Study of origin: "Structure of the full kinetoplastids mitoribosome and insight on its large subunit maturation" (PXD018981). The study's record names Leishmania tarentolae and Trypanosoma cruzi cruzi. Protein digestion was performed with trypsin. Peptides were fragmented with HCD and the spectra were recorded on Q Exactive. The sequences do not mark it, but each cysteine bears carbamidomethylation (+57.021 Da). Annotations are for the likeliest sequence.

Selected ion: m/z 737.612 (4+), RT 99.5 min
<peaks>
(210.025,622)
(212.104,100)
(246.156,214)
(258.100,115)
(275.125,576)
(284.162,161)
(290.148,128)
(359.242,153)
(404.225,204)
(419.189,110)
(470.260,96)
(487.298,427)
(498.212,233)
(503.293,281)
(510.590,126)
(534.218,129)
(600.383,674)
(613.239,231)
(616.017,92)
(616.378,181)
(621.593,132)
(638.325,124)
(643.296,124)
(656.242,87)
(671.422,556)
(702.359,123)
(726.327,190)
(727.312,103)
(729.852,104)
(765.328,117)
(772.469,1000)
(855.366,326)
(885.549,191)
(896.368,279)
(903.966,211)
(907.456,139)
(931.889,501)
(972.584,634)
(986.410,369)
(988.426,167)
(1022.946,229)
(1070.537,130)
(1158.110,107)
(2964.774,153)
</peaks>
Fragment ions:
| m/z | ion |
|---|---|
| 246.156 | y_2 |
| 359.242 | y_3 |
| 487.298 | y_4 |
| 600.383 | y_5 |
| 671.422 | y_6 |
| 772.469 | y_7 |
| 885.549 | y_8 |
| 972.584 | y_9 |
| 275.125 | b_2 |
| 765.328 | b_8 |
| 896.368 | b_18(2+) |
| 931.889 | b_19(2+) |
| 621.593 | b_19(3+) |
| 988.426 | b_20(2+) |
| 1022.946 | b_21-H2O(2+) |
What it could be:
  HHTSSGTGLSNDHGSSDNALSLTALQLAR, 90%
PTMs: none
Molecular formula: C120H195N41O46
Theoretical neutral mass: 2946.4180 Da
Explained intensity: 53%
From protein: Uncharacterized protein (LtaPh_0304900, A0A640KCT2)
Order taken from the database: T3-G8, L9-N18, A28-R29